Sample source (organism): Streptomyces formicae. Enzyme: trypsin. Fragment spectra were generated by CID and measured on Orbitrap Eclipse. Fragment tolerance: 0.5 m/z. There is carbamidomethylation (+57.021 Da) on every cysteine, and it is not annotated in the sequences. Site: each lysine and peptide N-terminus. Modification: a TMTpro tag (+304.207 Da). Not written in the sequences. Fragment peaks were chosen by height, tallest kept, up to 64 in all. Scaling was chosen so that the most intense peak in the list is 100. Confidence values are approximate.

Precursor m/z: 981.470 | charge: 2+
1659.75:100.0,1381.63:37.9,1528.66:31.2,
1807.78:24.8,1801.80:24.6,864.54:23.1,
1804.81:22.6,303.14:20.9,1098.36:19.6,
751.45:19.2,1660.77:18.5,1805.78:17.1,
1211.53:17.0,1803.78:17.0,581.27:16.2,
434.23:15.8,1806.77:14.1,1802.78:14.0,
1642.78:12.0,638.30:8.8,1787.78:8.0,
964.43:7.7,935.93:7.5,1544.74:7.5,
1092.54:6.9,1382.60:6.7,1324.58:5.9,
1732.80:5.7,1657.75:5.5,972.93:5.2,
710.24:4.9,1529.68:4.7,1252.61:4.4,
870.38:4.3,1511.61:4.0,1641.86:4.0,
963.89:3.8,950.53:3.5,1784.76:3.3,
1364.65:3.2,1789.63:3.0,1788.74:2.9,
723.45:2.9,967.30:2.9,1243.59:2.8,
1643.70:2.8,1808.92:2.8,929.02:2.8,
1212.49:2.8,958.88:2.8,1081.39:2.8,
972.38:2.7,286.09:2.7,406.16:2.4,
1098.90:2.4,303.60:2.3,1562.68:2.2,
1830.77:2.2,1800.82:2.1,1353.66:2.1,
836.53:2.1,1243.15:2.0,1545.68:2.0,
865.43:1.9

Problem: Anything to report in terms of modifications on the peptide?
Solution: Nope.

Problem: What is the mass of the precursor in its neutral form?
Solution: 1960.925 Da, found by subtracting 1.00728 from the m/z and multiplying the difference by 2.

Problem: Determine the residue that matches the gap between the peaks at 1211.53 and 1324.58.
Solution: It works out to 113.05, which fits leucine or isoleucine (L/I) (residue mass 113.08).

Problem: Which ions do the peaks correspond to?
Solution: y2-NH3 286.09 | y2 303.14 | a1 406.16 | b1 434.23 | y4 or b2 581.27 | b3 638.30 | y5 710.24 | a4 723.45 | b4 751.45 | a5 836.53 | b5 864.54 | b5 isotope 865.43 | y6 870.38 | a6 950.53 | y7-NH3 967.30 | precursor-H2O 2+ 972.38 | y8-NH3 1081.39 | b7 1092.54 | y8 1098.36 | y9 1211.53 | y9 isotope 1212.49 | b8 1252.61 | y10 1324.58 | a9 1353.66 | y11 1381.63 | y11 isotope 1382.60 | y12-NH3 1511.61 | y12 1528.66 | y12 isotope 1529.68 | b10 1544.74 | b10 isotope 1545.68 | b11-H2O 1641.86 | b11-NH3 1642.78 | b11-NH3 isotope 1643.70 | b11 1659.75 | b11 isotope 1660.77 | b12 1787.78 | b12 isotope 1788.74

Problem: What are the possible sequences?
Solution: {"EFGLLNNCEYDQR": "almost certain, 99%"}